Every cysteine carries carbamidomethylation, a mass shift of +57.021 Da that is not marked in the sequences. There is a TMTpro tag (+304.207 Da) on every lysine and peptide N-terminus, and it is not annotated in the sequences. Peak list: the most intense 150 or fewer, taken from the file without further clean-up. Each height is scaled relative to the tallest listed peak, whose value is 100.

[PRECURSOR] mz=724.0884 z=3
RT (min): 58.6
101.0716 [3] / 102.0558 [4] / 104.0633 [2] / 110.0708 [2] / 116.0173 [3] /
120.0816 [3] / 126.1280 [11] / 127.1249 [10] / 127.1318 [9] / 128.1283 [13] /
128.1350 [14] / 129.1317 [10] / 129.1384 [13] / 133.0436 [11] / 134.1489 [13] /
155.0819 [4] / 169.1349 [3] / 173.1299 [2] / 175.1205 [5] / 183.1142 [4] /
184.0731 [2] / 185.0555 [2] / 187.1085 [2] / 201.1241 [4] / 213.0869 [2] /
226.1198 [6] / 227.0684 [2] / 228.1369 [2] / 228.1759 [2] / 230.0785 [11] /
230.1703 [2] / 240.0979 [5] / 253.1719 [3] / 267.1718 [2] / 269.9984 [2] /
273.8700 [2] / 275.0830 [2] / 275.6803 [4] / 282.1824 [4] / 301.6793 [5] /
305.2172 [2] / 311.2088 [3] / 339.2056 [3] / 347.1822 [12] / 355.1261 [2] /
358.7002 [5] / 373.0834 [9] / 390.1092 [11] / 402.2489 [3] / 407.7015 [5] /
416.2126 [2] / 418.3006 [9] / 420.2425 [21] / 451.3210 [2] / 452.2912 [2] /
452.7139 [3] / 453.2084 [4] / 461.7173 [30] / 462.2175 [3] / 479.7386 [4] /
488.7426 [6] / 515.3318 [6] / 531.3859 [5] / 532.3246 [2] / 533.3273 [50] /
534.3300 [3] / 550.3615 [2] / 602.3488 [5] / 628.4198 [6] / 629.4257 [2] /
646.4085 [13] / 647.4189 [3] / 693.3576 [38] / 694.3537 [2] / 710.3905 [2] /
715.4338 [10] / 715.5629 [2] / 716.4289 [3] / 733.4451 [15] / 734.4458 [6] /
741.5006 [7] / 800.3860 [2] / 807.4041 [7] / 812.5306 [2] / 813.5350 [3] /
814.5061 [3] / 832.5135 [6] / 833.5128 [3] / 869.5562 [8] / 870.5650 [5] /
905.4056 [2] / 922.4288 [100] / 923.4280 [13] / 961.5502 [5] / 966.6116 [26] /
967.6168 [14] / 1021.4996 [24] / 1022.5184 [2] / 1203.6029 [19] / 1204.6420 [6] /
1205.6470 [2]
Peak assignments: 966.6116 -> y10, 733.4451 -> b4, 128.1350 -> tag reporter, 967.6168 -> y10+i, 646.4085 -> b3, 129.1384 -> tag reporter, 134.1489 -> tag reporter, 128.1283 -> tag reporter, 126.1280 -> tag reporter, 129.1317 -> tag reporter, 127.1249 -> tag reporter, 715.4338 -> b4-H2O, 418.3006 -> b1, 127.1318 -> tag reporter, 869.5562 -> y9, 741.5006 -> y7, 832.5135 -> b5, 515.3318 -> y5, 1204.6420 -> b8, 226.1198 -> internal-PGA, 628.4198 -> y6, 734.4458 -> b4+i, 531.3859 -> b2, 870.5650 -> y9+i, 961.5502 -> b6, 175.1205 -> y1, 102.0558 -> imm. E, 402.2489 -> y4, 339.2056 -> internal-PGAL, 833.5128 -> b5+i, 814.5061 -> b5-H2O, 101.0716 -> imm. Q, 452.2912 -> internal-PGALL, 1205.6470 -> b8+i, 812.5306 -> y8, 305.2172 -> whole tag, 710.3905 -> y14-H2O²⁺, 629.4257 -> y6+i, 532.3246 -> y11-H2O²⁺, 228.1369 -> internal-GAV
Match: LLDSVEQDPGALLLGAVR (confidence 0.99)
Elemental formula: C90[13C]7H165N23[15N]2O30
Calculated monoisotopic mass: 2169.2330 Da
Precursor mass error: +4.8 ppm
Intensity explained: 37%
Cleavages seen: 14 of 17
Protein's organism: Mus musculus
Precursor neutral mass: 2169.243 Da
Order not fixed by the main ion series: Q7-D8, G15-V17

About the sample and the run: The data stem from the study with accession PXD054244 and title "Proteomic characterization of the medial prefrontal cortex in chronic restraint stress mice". Sample species: Mus musculus. Conditions of this sample: material: medial prefrontal cortex. Proteins were cut into peptides with trypsin. The spectra were recorded on Orbitrap Fusion Lumos.